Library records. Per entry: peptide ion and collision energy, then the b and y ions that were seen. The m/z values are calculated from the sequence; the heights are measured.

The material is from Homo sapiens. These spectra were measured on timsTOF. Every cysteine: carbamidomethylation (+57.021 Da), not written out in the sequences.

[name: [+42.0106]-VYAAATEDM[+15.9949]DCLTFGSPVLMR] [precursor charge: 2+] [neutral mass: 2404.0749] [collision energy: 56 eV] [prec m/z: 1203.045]
Mass;abundance;assignment
419.243;100.0;y3
306.159;76.7;y2
906.487;72.6;y8
518.312;67.1;y4
615.365;65.8;y5
1007.534;42.5;y9
759.418;35.6;y7
702.397;13.7;y6
1120.618;13.7;y10

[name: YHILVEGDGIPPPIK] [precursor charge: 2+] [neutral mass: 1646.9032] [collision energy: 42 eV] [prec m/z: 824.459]
Mass;abundance;assignment
414.214;100.0;b3
551.355;57.7;y5
301.130;46.0;b2
1097.563;45.4;b10
1347.788;36.2;y13
1291.668;35.0;b12
527.298;34.4;b4
1022.552;29.4;y10
721.461;28.2;y7
454.302;27.0;y4
1234.704;23.9;y12
984.479;14.1;b9
1121.620;13.5;y11
626.366;12.3;b5
755.409;5.5;b6

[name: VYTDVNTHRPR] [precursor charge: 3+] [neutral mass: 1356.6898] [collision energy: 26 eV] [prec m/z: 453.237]
Mass;abundance;assignment
629.818;100.0;y10^2+
548.286;70.3;y9^2+
440.249;56.1;y7^2+
565.332;42.8;y4
263.139;31.2;b2
479.214;24.1;b4
780.422;22.9;y6
390.715;21.8;y6^2+
428.273;20.4;y3
497.762;20.1;y8^2+
1086.533;19.8;b9
272.172;19.0;y2
666.379;16.1;y5
364.187;9.6;b3

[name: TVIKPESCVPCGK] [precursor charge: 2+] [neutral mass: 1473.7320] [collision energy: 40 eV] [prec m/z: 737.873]
Mass;abundance;assignment
461.218;100.0;y4
204.134;67.3;y2
1033.444;67.3;y9
560.286;53.6;y5
364.165;52.9;y3
915.460;47.7;b8
936.391;42.5;y8
442.302;34.0;b4
1161.539;22.9;y10
807.349;17.0;y7

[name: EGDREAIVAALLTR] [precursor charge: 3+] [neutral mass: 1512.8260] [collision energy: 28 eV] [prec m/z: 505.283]
Mass;abundance;assignment
644.409;100.0;y6
771.363;55.4;b7
573.372;54.7;y5
471.238;54.1;b9^2+
502.335;49.3;y4
389.251;48.0;y3
658.279;47.3;b6
870.432;39.2;b8
743.477;34.4;y7
458.199;33.8;b4